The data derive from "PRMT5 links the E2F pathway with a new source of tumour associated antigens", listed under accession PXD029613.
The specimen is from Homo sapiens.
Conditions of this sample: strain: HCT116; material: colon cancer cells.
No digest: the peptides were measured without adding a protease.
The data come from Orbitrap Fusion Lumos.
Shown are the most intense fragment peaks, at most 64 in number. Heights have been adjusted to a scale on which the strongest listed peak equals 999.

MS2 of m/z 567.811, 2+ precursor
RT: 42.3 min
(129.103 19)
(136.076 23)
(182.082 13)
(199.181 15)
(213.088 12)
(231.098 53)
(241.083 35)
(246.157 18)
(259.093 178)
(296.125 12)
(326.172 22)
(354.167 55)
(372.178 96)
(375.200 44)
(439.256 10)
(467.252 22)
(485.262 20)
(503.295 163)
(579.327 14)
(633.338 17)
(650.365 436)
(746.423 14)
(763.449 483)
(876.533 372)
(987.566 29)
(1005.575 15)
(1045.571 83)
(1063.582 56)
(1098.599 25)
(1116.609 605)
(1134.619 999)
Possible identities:
1) EEILFKERA 99%
Molecular formula: C51H83N13O16
Calculated mass: 1133.6081 Da
Source protein: E3 SUMO-protein ligase RanBP2 (RANBP2, P49792)
Residues: 2930-2938
Protein's organism: Homo sapiens
Residues the ladder does not order: none
Interpreted peaks:
- 246.157: y2+
- 375.200: y3+
- 503.295: y4+
- 650.365: y5+
- 763.449: y6+
- 876.533: y7+
- 1005.575: y8+
- 259.093: b2+
- 372.178: b3+
- 485.262: b4+
- 1045.571: b8+
- 633.338: y5-NH3+
- 746.423: y6-NH3+
- 987.566: y8-H2O+
- 241.083: b2-H2O+
- 354.167: b3-H2O+
- 467.252: b4-H2O+
- 231.098: a2+
- 1134.619: prec+